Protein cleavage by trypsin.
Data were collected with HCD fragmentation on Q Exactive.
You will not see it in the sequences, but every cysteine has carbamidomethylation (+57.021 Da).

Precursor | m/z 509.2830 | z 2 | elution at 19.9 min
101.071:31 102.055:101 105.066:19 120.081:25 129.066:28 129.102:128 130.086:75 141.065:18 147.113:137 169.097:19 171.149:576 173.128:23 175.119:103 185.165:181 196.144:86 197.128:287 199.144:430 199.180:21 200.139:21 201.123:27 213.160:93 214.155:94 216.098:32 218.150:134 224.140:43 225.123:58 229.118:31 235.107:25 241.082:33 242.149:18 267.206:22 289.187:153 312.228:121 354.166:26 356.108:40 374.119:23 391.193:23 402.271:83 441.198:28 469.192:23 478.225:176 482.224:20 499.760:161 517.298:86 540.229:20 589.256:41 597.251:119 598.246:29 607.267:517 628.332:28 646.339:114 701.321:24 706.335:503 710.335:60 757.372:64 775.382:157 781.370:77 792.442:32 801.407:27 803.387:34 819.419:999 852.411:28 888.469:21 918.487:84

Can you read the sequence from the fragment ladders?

Precursor m/z 509.2830 at 2+ works out to 1016.551 Da neutral mass.

Start at 19.018 (water plus a proton) and follow the y series from the C-terminus:
y1 175.119: +156.101 = R
y3 391.193: +216.074 = a mass that would fit D + T, or E + S
y4 478.225: +87.032 = S
y5 607.267: +129.042 = E
y6 706.335: +99.068 = V
y7 819.419: +113.084 = L/I
y8 918.487: +99.068 = V
From: last y ion; to: whole peptide (MH+); difference: 99.07 = V

In the b series, reading runs from the N-terminus and begins at a proton (1.007):
b2 199.144: +198.137 = a mass that would fit V + V
b3 312.228: +113.084 = L/I

These singly charged ions give only part of the sequence: VVLVES<gap 216.074>R. I and L are not distinguished.

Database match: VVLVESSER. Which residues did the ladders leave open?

- SE: calculated 216.075, observed 216.074
Calculated mass 1016.550 Da; observed 1016.551 Da.

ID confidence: secure, 99%
Peak annotations: Imm-E = 102.055, a2+ = 171.149, y1+ = 175.119, internal VL-CO = 185.165, b2+ = 199.144, internal VE-CO = 201.123, internal VL = 213.160, internal VE = 229.118, b3+ = 312.228, y3+ = 391.193, y4+ = 478.225, y5-H2O+ = 589.256, y5+ = 607.267, y6+ = 706.335, y7-H2O+ = 801.407, y7+ = 819.419, y8+ = 918.487
Probable co-eluting peptide: QLEEDIAAK [z=2] - y1+ = 147.113, y2+ = 218.150, b2+ = 242.149, y3+ = 289.187, y4+ = 402.271, y5+ = 517.298, y6+ = 646.339, y7+ = 775.382, y8+ = 888.469